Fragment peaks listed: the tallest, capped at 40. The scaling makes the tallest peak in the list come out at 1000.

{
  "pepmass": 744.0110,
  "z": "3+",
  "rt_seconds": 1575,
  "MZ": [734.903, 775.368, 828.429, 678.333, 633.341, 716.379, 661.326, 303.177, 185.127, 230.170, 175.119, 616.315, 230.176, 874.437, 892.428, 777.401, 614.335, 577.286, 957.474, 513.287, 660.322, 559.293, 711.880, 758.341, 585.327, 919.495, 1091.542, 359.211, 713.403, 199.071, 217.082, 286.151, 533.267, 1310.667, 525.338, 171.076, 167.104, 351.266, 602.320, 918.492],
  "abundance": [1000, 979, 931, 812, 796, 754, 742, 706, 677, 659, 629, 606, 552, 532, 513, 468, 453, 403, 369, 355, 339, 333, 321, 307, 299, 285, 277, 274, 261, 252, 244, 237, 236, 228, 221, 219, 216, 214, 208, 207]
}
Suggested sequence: [+229.1629]-M[+15.9949]AETVDTSEM[+15.9949]VNGATEQR 99%
PTMs: a TMT 6/10/11-plex tag on the N-terminus, oxidation on M1 and oxidation on M10
Chemical formula: C85[13C]4H149N24[15N]O37S2
Theoretical neutral mass: 2229.0092 Da
Error: +0.9 ppm
Cleavages seen: 10 of 17
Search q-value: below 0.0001
Source protein: Spectrin beta chain, non-erythrocytic 1 (SPTBN1, Q01082)
Precursor neutral mass: 2229.011 Da
Peak assignments: 175.119 [y1], 230.170 [intact tag], 286.151 [y2-NH3], 303.177 [y2], 513.287 [b3-CH4SO], 533.267 [y4], 577.286 [b3], 614.335 [b4-CH4SO], 660.322 [b4-H2O], 661.326 [y6], 678.333 [b4], 713.403 [b5-CH4SO], 758.341 [y7-NH3], 775.368 [y7], 777.401 [b5], 828.429 [b6-CH4SO], 874.437 [y8], 892.428 [b6], 957.474 [y9-CH4SO]

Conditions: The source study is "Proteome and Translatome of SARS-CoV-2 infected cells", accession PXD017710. Sample organism: Homo sapiens. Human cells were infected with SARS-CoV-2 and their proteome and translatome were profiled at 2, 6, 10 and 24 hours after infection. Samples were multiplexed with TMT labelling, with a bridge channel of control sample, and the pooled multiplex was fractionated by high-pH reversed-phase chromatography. Experimental condition: run type: fraction series; material: cells; fraction: 2. Proteins were subjected to digestion with trypsin. Run on Q Exactive HF, fragmented with HCD.